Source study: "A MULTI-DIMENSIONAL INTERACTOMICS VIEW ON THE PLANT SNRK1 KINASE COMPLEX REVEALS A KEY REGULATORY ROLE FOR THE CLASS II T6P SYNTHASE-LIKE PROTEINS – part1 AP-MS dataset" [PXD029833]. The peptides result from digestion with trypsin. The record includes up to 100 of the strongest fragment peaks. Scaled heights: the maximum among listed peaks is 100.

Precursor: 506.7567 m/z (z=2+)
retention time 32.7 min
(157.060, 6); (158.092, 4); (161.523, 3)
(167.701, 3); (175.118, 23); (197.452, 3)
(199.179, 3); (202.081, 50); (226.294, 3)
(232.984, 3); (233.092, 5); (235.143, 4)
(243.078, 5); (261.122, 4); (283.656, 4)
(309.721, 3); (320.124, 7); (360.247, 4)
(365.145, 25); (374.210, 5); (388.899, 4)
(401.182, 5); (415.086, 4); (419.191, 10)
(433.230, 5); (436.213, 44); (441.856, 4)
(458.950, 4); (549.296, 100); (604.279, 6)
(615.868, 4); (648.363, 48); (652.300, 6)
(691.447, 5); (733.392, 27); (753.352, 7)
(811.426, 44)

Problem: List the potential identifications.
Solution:
- SNYVLSSSR (very high)

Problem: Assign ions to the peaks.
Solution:
* 158.092 = y1-NH3
* 175.118 = y1
* 202.081 = b2
* 365.145 = b3
* 436.213 = y4
* 549.296 = y5
* 648.363 = y6
* 811.426 = y7

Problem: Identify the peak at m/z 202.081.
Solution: mz=202.081; ion=b2; description=the first 2 residues (SN), charge 1+